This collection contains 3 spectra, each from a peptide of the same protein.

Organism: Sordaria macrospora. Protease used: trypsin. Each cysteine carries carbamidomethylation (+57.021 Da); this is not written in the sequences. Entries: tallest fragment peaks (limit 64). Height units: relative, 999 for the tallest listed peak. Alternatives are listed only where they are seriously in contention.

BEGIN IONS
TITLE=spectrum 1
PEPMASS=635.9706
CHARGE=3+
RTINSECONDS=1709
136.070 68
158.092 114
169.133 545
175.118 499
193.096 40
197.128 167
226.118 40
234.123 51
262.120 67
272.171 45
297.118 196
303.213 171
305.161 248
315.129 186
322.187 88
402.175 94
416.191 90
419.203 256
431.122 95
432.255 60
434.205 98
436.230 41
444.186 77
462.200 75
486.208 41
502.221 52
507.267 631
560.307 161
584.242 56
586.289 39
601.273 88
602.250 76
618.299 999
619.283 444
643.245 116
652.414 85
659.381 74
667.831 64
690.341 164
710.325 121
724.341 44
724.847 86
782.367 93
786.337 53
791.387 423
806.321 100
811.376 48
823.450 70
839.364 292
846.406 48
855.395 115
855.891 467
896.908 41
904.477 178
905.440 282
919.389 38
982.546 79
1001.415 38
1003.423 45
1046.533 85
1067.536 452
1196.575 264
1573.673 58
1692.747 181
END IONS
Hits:
1) PVFDNHEYLTEEEKR (0.99)
Matched peaks: 158.092 = y1-NH3 | 169.133 = a2 | 175.118 = y1 | 197.128 = b2 | 303.213 = y2 | 432.255 = y3 | 690.341 = y5 | 710.325 = b6 | 724.341 = y11++ | 791.387 = y6 | 811.376 = a7 | 839.364 = b7 | 855.395 = y13++ | 904.477 = y7 | 1067.536 = y8 | 1196.575 = y9 | 1692.747 = y13-NH3

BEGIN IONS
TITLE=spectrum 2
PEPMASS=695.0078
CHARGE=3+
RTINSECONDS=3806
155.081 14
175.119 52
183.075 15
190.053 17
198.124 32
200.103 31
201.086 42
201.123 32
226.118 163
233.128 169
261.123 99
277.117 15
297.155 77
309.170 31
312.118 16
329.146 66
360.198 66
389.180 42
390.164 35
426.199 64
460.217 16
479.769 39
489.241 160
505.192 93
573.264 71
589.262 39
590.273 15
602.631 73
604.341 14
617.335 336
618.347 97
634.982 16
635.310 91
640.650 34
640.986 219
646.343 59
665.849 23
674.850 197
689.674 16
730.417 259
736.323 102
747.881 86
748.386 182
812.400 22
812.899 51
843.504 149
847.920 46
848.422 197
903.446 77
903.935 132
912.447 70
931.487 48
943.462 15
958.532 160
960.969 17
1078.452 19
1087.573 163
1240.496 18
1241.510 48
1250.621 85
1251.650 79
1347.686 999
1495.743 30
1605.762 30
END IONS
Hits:
1) YPQAEFPYEDLIKENAR (0.99)
Matched peaks: 175.119 = y1 | 183.075 = int(AE-H2O) | 198.124 = int(PQ-CO) | 200.103 = int(QA) | 201.086 = int(AE) | 226.118 = int(PQ) | 233.128 = a2 | 261.123 = b2 | 277.117 = int(EF) | 297.155 = int(PQA) | 309.170 = y5++ | 329.146 = int(QAE) | 360.198 = y3 | 389.180 = b3 | 390.164 = int(PYE) | 426.199 = int(PQAE) | 460.217 = b4 | 479.769 = y8++ | 489.241 = y4 | 505.192 = int(PYED) | 573.264 = int(PQAEF) | 589.262 = b5 | 617.335 = y5 | 640.650 = y16+++ | 730.417 = y6 | 736.323 = b6 | 747.881 = y12++ | 812.400 = y13++ | 843.504 = y7 | 847.920 = y14++ | 903.446 = y15-NH3++ | 958.532 = y8 | 1087.573 = y9 | 1250.621 = y10 | 1347.686 = y11

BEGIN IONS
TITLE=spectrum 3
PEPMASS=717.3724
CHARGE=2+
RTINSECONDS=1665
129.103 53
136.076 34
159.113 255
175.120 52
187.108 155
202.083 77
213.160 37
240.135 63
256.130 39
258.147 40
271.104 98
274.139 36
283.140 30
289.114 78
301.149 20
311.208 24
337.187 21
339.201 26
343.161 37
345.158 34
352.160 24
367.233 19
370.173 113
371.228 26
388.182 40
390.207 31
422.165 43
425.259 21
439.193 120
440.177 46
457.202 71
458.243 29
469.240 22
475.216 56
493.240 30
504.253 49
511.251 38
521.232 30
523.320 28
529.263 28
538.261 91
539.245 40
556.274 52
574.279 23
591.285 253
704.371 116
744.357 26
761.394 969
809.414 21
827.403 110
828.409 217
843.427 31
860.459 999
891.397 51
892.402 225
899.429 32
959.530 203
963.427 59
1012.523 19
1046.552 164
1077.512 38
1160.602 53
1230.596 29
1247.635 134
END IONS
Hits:
1) SVSNSVVGLSNGSAR (0.99)
Matched peaks: 159.113 = a2 | 175.120 = y1 | 187.108 = b2 | 202.083 = int(SN) | 240.135 = int(GLS-H2O) | 256.130 = b3-H2O | 258.147 = int(GLS) | 271.104 = int(SNS-H2O) | 274.139 = b3 | 283.140 = int(VSN-H2O) | 289.114 = int(SNS) | 301.149 = int(VSN) | 370.173 = b4-H2O | 388.182 = b4 | 390.207 = y4 | 457.202 = b5-H2O | 475.216 = b5 | 504.253 = y5 | 556.274 = b6-H2O | 574.279 = b6 | 591.285 = y6 | 704.371 = y7 | 744.357 = y8-NH3 | 761.394 = y8 | 843.427 = y9-NH3 | 860.459 = y9 | 959.530 = y10 | 1046.552 = y11 | 1160.602 = y12 | 1230.596 = y13-NH3 | 1247.635 = y13

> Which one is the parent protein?
Mannosyl-oligosaccharide glucosidase (SMACR_02453, A0A8S8ZVH8).

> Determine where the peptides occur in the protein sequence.
PVFDNHEYLTEEEKR (2-16), YPQAEFPYEDLIKENAR (136-152), SVSNSVVGLSNGSAR (987-1001).

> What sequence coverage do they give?
The peptides cover 47 of the 1047 residues, i.e. 4%.